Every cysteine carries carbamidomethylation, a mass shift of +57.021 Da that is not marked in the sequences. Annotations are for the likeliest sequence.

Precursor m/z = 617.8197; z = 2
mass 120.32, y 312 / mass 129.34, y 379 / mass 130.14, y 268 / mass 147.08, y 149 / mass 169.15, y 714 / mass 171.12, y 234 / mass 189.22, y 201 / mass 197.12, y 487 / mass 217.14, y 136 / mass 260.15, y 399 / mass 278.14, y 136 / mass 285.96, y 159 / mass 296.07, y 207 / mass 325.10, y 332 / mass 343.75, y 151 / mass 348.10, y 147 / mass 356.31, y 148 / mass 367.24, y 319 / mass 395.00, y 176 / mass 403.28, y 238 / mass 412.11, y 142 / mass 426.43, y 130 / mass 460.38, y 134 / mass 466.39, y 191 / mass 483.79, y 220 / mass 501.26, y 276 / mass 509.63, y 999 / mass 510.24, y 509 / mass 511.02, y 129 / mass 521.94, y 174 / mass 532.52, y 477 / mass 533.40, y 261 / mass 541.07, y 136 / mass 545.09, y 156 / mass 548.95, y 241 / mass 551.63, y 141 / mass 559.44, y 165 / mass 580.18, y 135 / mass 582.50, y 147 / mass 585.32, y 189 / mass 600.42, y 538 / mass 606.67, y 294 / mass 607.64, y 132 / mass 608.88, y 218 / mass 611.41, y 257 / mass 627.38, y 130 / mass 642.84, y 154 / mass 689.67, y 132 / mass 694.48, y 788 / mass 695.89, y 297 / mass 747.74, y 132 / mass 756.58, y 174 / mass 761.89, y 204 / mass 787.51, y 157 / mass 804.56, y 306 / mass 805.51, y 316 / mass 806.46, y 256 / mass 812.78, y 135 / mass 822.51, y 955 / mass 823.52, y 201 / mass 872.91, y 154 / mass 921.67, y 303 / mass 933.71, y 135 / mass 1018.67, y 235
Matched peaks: 147.08 y1 +K, 260.15 y2 +L, 460.38 y4 +AE, 694.48 y6 +SF, 822.51 y7 +Q, 921.67 y8 +V, 1018.67 y9 +P, 510.24 y9²⁺, 217.14 b2 +ES, 296.07 b3-H2O, 611.41 b6-NH3, 189.22 a2, 608.88 parent-H2O²⁺, 120.32 Imm-F, 823.52 y7+i
Candidates:
#1 ESPVQSFAELK (near certain, 99%)
Modifications: none
Chemical formula: C55H87N13O19
Monoisotopic mass: 1233.6241 Da
Bond coverage: 7 of 10
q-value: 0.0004
Precursor neutral mass: 1233.625 Da
Order not fixed by the main ion series: E1-S2, S6-F7, A8-E9

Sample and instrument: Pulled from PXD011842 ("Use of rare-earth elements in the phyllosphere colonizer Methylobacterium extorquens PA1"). The material is from Methylorubrum extorquens PA1. Recorded for this sample: strain: PA1; material: bacterial cells; setting: in planta (Arabidopsis thaliana phyllosphere). The digest was prepared with trypsin. The mass spectrometer used was Orbitrap Fusion, with HCD as the fragmentation method. Fragment masses are of low resolution, good to about 0.5 m/z.